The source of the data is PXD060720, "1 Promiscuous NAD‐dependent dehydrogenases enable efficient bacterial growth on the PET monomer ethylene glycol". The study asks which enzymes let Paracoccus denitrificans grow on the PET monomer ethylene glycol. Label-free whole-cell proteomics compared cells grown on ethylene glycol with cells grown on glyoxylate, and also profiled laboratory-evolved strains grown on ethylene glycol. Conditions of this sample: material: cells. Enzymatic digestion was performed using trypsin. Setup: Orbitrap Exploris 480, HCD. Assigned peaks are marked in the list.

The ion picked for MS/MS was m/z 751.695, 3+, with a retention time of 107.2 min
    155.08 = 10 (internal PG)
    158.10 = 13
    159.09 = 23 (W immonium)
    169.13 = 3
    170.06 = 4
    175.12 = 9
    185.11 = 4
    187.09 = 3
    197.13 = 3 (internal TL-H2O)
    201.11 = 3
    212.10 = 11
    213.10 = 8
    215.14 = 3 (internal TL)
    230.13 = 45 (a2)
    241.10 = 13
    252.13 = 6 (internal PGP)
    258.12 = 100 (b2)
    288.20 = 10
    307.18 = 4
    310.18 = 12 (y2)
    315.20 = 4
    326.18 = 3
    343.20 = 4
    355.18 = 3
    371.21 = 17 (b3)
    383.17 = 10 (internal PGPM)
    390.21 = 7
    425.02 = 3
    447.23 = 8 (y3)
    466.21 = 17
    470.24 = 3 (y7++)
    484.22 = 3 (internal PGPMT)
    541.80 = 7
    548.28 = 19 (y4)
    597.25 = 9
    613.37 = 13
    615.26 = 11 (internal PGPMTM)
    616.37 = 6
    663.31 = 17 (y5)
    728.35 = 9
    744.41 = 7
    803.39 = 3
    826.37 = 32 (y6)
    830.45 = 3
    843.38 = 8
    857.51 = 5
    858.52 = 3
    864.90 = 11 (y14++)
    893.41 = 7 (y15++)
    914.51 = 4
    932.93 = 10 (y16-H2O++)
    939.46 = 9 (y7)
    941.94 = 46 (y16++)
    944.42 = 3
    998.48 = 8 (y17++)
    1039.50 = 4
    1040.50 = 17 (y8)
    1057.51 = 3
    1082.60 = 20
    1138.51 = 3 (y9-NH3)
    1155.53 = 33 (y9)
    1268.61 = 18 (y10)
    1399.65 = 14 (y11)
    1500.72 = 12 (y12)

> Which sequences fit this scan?
WALPGPMTMIDTLYDTHYK - very high, 99%

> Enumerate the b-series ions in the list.
b2 and b3.

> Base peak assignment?
What appears at m/z 258.12 is b2, namely the first 2 residues (WA), charge 1+.

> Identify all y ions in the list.
y2, y3, y4, y5, y6, y7, y8, y9, y10, y11, y12, y14, y15, y16 and y17.

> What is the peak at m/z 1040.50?
For m/z 1040.50, the assignment is y8: the last 8 residues (TLYDTHYK), charge 1+.